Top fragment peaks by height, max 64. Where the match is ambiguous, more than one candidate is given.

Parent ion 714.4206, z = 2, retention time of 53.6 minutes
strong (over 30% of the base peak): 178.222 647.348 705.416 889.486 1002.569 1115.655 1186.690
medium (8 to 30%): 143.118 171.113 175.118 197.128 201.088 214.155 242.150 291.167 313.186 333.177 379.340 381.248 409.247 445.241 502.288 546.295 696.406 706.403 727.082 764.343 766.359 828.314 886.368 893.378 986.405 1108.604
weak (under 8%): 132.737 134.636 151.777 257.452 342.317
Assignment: QLALLK[GG]TNSAVR
Probability: 99%
PTMs: a diglycine remnant of ubiquitin on K6
Elemental formula: C61H110N20O19
Calculated mass: 1426.8256 Da
Mass error: +0.7 ppm
Bond coverage: 7 of 11
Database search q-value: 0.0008
From protein: Eukaryotic translation initiation factor 3 subunit I (EIF3I, Q13347)
Location: 86-97
Stretches of unproven order: Q1-L2, N8-V11
Peak annotations: 705.416 (prec-18^2); 889.486 (y7); 647.348 (y6); 1002.569 (y8); 1186.690 (y10); 1115.655 (y9); 242.150 (b2); 214.155 (a2); 313.186 (b3); 409.247 (b4-17); 143.118 (int. AV-28); 546.295 (y5); 445.241 (y7^2); 171.113 (int. AV); 175.118 (y1)

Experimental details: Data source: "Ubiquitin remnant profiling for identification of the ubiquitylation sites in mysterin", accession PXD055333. organism=Homo sapiens. Experimental condition: strain: HEK293T; material: cells; extract: K-ε-GG ubiquitin remnant peptide enrichment. The sample was digested using trypsin. Fragmentation was carried out by HCD, with Orbitrap Fusion Lumos as the instrument.